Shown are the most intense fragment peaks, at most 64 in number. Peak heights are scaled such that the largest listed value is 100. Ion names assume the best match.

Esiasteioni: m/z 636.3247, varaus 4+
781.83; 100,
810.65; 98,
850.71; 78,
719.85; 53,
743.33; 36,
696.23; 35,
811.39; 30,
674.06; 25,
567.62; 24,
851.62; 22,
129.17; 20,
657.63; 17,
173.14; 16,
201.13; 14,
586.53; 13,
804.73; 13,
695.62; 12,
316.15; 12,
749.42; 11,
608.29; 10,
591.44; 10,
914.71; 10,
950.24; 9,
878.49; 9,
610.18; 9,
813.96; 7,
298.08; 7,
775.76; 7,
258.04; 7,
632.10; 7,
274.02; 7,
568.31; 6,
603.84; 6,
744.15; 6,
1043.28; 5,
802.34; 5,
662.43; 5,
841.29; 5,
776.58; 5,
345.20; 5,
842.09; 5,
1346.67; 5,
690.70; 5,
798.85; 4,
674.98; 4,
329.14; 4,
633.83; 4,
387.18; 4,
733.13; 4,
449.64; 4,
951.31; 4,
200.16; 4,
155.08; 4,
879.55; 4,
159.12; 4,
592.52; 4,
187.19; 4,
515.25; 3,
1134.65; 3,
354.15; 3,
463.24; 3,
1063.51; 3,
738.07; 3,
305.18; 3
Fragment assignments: 305.18 y3, 463.24 y5, 591.44 y7, 662.43 y8, 749.42 y9, 878.49 y10, 1063.51 y12, 1134.65 y13, 1346.67 y15, 674.06 y15²⁺, 738.07 y16²⁺, 850.71 y19²⁺, 914.71 y20²⁺, 610.18 y20³⁺, 950.24 y21²⁺, 657.63 y22³⁺, 1043.28 y23²⁺, 719.85 y24³⁺, 743.33 y25³⁺, 781.83 y26³⁺, 810.65 y27³⁺, 201.13 b2, 316.15 b3, 387.18 b4, 129.17 y1-H2O, 200.16 y2-H2O, 298.08 b3-H2O, 173.14 a2, 567.62 y19³⁺ or y13²⁺, 804.73 y27-H2O³⁺ or y27-NH3³⁺, 592.52 y7 iso1, 879.55 y10 iso1
Shortlist:
  LSDAADAAKPGAKPDAGKESAGASASAK, 99%
Mods: none
Share of listed intensity explained: 71%
Bonds covered: 19 of 27
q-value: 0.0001
Species: Methylorubrum extorquens
Measured neutral mass: 2541.270 Da

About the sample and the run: This sample is of Methylorubrum extorquens PA1 origin. Sample details: strain: PA1; material: bacterial cells; setting: in planta (Arabidopsis thaliana phyllosphere). The proteins were cleaved with trypsin. Recorded with HCD fragmentation (instrument: Orbitrap Fusion). Fragment m/z values are accurate only to about 0.5.